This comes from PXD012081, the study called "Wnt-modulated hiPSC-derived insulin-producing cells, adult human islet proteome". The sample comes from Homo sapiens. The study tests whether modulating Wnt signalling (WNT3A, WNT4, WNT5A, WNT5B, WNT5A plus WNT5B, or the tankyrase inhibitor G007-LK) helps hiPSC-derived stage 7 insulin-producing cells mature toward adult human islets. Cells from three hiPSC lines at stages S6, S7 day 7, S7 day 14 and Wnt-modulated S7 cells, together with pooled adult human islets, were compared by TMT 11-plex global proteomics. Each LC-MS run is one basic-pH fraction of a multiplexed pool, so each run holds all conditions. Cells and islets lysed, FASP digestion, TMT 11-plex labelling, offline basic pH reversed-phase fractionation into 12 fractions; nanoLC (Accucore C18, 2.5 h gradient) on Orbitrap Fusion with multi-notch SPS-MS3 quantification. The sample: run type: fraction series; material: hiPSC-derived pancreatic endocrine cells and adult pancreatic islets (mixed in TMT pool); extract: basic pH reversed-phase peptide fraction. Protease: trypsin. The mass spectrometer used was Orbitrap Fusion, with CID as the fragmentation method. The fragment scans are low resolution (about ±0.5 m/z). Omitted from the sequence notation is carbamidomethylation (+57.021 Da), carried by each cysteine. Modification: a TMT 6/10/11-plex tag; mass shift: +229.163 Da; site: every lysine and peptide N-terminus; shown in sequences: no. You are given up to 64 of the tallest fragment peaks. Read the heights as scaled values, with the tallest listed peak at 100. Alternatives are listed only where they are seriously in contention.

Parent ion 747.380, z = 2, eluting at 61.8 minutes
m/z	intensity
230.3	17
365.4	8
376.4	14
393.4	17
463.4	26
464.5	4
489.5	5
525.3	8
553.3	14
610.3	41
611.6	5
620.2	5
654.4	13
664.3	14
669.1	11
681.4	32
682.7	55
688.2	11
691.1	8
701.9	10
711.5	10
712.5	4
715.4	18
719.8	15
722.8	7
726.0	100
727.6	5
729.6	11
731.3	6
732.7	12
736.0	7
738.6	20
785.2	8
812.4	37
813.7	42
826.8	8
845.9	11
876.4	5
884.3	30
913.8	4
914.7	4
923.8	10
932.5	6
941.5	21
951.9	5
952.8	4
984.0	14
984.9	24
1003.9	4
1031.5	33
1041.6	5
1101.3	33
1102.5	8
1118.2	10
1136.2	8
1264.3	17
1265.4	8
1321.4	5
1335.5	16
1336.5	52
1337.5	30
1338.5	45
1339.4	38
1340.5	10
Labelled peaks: 376.4 = y_1+ +K, 463.4 = y_2+ +S, 610.3 = y_3+ +F, 681.4 = y_4+ +A, 812.4 = y_5+ +M, 941.5 = y_6+ +E, 1101.3 = y_7+ +C, 393.4 = b_1+ +Y, 553.3 = b_2+ +C, 884.3 = b_5+ +EMA, 1031.5 = b_6+ +F, 664.3 = b_3-H2O+, 365.4 = a_1+, 525.3 = a_2+, 654.4 = a_3+, 738.6 = precursor-H2O++, 464.5 = y_2+ 13C, 1102.5 = y_7+ 13C
Top candidate: YCEMAFSK
ID confidence: very high
Modified residues: only the fixed ones; Calculated monoisotopic mass: 1492.7460 Da; Intensity explained: 34%; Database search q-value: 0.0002; From protein: Low-density lipoprotein receptor-related protein 2 (LRP2, P98164); Residues: 4409-4416; Species: Homo sapiens; Precursor neutral mass: 1492.745 Da